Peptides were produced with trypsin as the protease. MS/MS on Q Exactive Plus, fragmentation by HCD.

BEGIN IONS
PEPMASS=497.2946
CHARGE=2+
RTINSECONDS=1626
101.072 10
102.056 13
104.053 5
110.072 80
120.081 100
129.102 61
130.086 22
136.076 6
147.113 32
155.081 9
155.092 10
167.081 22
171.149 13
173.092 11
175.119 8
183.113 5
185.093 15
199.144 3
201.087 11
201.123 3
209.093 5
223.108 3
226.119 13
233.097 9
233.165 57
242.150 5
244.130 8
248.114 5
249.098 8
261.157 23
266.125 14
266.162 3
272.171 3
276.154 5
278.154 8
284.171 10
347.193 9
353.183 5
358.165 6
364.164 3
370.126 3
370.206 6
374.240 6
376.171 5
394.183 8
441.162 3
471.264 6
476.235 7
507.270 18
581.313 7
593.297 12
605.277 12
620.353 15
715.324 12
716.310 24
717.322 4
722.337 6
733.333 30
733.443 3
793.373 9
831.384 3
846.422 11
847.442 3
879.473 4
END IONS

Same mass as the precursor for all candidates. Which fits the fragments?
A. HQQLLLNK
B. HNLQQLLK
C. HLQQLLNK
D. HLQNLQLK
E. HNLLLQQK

Option A. The b and y ion matches total 8 for A, 1 for B, 6 for C, 1 for D and 1 for E.

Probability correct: 99%
Annotated peaks: y1 at 147.113; y2 at 261.157; y3 at 374.240; b2 at 266.125; b3 at 394.183; b4 at 507.270; b5 at 620.353; b6 at 733.443; y1-H2O at 129.102; y1-NH3 at 130.086; y2-NH3 at 244.130; b2-H2O at 248.114; b2-NH3 at 249.098; b3-H2O at 376.171; immonium Q at 101.072; immonium H at 110.072
Probably mixed in: FLQEEAEK [z=2] - y2 at 276.154; y3 at 347.193; y4 at 476.235; y5 at 605.277; y6 at 733.333; y7 at 846.422